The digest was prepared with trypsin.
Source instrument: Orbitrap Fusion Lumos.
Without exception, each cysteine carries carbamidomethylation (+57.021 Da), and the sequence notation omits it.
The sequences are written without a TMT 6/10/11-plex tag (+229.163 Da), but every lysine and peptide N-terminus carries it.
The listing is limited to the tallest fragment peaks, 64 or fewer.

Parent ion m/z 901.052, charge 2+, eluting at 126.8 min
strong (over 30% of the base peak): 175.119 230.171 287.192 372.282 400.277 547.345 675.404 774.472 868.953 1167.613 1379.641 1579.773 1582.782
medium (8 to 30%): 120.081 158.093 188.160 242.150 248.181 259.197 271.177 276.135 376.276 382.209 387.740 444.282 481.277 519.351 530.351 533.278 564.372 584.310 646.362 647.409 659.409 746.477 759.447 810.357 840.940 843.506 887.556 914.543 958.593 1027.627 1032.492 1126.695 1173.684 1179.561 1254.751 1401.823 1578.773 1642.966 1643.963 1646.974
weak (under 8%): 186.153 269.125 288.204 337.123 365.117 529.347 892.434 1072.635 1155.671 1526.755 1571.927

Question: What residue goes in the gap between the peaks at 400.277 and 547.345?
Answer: The interval measures 147.068 and matches phenylalanine (F), residue mass 147.068.

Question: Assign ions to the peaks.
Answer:
  175.119 y1 +R
  288.204 y2 +L
  529.347 y4 +LQ
  843.506 y8
  914.543 y9 +A
  1027.627 y10 +L
  1126.695 y11 +V
  1254.751 y12 +Q
  1401.823 y13 +F
  287.192 b1 +G
  400.277 b2 +L
  547.345 b3 +F
  675.404 b4 +Q
  774.472 b5 +V
  887.556 b6 +L
  958.593 b7 +A
  1072.635 b9 +GG
  1173.684 b10 +T
  158.093 y1-17
  271.177 y2-17
  1155.671 b10-18
  259.197 a1
  372.282 a2
  519.351 a3
  647.409 a4
  746.477 a5
  242.150 int. LQ
  276.135 int. FQ
  120.081 imm. F
  230.171 whole tag

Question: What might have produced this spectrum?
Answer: GLFQVLAGGTVLQLR (99%)
Further peaks fit a co-eluting peptide: TSDLIVLGLPWK [z=2] - y1 376.276, b3 533.278, b4 646.362, y3 659.409, b5 759.447